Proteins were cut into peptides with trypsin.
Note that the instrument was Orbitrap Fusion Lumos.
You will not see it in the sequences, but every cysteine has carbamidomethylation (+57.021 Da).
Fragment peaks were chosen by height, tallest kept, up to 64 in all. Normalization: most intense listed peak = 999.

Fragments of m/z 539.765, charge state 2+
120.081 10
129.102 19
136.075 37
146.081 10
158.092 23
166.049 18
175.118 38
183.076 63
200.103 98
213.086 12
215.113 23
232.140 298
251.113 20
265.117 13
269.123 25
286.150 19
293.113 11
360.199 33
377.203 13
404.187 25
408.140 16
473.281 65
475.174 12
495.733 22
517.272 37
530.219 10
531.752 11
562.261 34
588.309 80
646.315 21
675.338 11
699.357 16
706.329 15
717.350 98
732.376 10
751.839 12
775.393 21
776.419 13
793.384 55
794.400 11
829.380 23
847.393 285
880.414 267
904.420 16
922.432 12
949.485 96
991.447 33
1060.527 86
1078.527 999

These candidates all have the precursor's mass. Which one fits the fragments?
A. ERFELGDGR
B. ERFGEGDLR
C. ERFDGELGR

Option A: ERFELGDGR. b and y ion matches: 11 for A, 6 for B and 8 for C.

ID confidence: 99%
Peak annotations: 1078.53 prec, 232.14 y2, 847.39 b7, 949.49 y8, 793.38 y7, 175.12 y1, 517.27 y5, 562.26 b4, 404.19 y4, 269.12 b2-NH3, 829.38 b7-H2O, 215.11 y2-NH3, 158.09 y1-NH3, 646.32 y6, 286.15 b2, 904.42 b8, 120.08 immonium F